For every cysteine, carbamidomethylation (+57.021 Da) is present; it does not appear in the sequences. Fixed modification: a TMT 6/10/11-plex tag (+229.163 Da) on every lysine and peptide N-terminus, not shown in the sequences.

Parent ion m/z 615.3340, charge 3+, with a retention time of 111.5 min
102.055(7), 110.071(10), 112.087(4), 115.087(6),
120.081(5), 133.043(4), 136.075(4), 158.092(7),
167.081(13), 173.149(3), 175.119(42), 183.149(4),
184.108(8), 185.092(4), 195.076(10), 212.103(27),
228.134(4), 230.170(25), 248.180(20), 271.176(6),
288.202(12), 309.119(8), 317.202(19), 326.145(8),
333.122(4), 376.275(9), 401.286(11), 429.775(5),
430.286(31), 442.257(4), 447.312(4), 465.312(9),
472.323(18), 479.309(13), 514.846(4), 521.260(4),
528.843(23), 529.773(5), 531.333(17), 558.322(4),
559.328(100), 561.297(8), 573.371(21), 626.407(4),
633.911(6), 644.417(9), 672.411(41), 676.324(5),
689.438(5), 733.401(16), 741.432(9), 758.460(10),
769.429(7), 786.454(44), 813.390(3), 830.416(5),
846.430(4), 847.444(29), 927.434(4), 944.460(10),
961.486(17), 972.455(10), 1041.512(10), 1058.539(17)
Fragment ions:
175.119	y1 +R
288.202	y2 +L
401.286	y3 +L
472.323	y4 +A
573.371	y5 +T
733.401	y6 +C
847.444	y7 +N
961.486	y8 +N
1058.539	y9 +P
529.773	y9^2
317.202	b1 +S
430.286	b2 +L
559.328	b3 +E
672.411	b4 +L
786.454	b5 +N
158.092	y1-NH3
271.176	y2-NH3
830.416	y7-NH3
944.460	y8-NH3
1041.512	y9-NH3
521.260	y9-NH3^2
769.429	b5-NH3
531.333	a3
644.417	a4
758.460	a5
184.108	internal NP-CO
212.103	internal NP
228.134	internal LN
326.145	internal NPN
333.122	internal CTA
102.055	E immonium
112.087	R-NH3 immonium
133.043	C(cam) immonium
230.170	cleaved tag
Plausible peptides:
#1 SLELNPNNCTALLR (secure, 99%)
Modifications: only the fixed ones | Calculated monoisotopic mass: 1842.9825 Da | Precursor error: -1.2 ppm | Intensity explained: 73% | Cleavages seen: 13 of 13 | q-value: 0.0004 | Protein match: Protein SGT1 homolog (Sugt1, Q9CX34) | Protein positions: 71-84 | Protein's organism: Mus musculus | Measured neutral mass: 1842.980 Da | Stretches of unproven order: none

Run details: The sample derives from Mus musculus. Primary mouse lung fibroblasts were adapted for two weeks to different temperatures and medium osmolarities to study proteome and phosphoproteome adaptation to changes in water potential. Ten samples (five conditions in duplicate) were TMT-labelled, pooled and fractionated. The digestion used trypsin. The mass spectrometer used was Q Exactive, with HCD as the fragmentation method.